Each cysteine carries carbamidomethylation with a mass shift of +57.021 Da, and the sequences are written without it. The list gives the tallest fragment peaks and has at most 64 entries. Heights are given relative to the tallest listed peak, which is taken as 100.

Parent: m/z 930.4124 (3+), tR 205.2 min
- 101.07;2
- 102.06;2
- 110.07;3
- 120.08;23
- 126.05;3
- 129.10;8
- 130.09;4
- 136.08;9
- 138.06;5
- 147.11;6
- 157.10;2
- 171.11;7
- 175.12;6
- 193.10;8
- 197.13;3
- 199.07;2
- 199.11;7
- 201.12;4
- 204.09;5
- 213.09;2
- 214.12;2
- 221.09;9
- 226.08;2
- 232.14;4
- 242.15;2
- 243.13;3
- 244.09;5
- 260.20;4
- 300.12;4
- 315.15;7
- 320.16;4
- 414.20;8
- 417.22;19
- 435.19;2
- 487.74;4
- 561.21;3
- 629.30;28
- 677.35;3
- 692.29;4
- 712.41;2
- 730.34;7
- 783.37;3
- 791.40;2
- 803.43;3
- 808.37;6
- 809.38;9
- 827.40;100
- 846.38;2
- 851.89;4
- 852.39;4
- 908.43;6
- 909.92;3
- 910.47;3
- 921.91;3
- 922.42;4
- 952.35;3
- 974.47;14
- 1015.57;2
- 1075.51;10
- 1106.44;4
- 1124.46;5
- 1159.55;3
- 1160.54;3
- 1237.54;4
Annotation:
ion	m/z
imm. Q	101.07
imm. E	102.06
imm. F	120.08
imm. Y	136.08
int. PT-28	171.11
y1	175.12
a2	193.10
int. PT	199.11
int. LS	201.12
int. PD	213.09
b2	221.09
y2	232.14
int. DQ	244.09
y6^2	315.15
b3	320.16
y8^2	414.20
y4	417.22
b4	435.19
y9^2	487.74
y6	629.30
b6	692.29
y7	730.34
y8-18	809.38
y8	827.40
y9	974.47
y10	1075.51
b10-18	1106.44
b10	1124.46
b11	1237.54
Putative peptide: GYVDQEMETALSSSSETFPTPDGQGR
Conf.: 0.99
Modified residues: none; Molecular formula: C116H177N31O47S; Theoretical neutral mass: 2788.2134 Da; Error: +0.7 ppm; Matched intensity: 73%; Bond coverage: 14 of 25; Source protein: Epiplakin (EPPK1, P58107); Residues: 1067-1092; Organism: Homo sapiens; Order not shown by the fragments: G1-Y2, Q5-E6, M7-A10, S12-E16, P21-D22, G23-Q24

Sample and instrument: The sample analysed here came from Homo sapiens. Experimental condition: material: cell line; strain: SNU119. Enzyme used for proteolysis: trypsin. The fragmentation method was HCD.